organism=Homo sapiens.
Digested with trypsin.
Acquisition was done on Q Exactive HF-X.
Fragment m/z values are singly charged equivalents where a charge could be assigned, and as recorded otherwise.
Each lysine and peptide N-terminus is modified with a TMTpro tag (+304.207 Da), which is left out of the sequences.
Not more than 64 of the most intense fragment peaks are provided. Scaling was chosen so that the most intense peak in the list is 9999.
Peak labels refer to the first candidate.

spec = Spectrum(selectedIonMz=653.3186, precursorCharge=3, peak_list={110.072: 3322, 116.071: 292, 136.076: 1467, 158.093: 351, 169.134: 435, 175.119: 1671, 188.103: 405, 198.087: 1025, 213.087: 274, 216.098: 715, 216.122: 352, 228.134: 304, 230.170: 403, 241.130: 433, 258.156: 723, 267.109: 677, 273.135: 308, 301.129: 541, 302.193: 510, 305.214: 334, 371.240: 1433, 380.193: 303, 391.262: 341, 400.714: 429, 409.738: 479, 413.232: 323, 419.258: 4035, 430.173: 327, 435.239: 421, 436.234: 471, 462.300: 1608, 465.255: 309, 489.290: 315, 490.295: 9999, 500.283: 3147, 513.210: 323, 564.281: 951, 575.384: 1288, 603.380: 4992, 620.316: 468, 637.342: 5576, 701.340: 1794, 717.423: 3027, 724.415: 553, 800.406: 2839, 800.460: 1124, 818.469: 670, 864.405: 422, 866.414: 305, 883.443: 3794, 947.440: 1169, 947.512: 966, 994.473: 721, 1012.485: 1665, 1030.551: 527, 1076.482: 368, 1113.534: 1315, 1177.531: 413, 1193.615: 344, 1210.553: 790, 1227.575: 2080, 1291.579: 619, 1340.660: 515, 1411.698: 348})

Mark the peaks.
175.12 [y1]; 435.24 [y3]; 564.28 [y4]; 701.34 [y5]; 864.41 [y6]; 419.26 [b1]; 490.30 [b2]; 603.38 [b3]; 717.42 [b4]; 818.47 [b5]; 947.51 [b6]; 158.09 [y1-17]; 258.16 [y2-64]; 371.24 [y3-64]; 500.28 [y4-64]; 637.34 [y5-64]; 800.41 [y6-64]; 947.44 [y7-64]; 1076.48 [y8-64]; 1177.53 [y9-64]; 1291.58 [y10-64]; 800.46 [b5-18]; 1030.55 [b7-64]; 1193.62 [b8-64]; 391.26 [a1]; 462.30 [a2]; 575.38 [a3]; 188.10 [int NT-28]; 198.09 [int NT-18]; 216.10 [int NT]; 228.13 [int IN]; 267.11 [int HE]; 273.14 [int YH-28]; 301.13 [int YH]; 380.19 [int HEI]; 430.17 [int YHE]; 110.07 [immonium H]; 136.08 [immonium Y]; 305.21 [whole tag]

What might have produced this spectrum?
NAINTEM(ox)YHEIM(ox)R (0.99)

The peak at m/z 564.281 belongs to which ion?
The peak at m/z 564.281 comes from y4, that is, the last 4 residues (EIMR), charge 1+.

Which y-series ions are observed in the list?
y1, y3, y4, y5 and y6.

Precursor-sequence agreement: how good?
Calculated m/z: 653.3192; error: -0.9 ppm.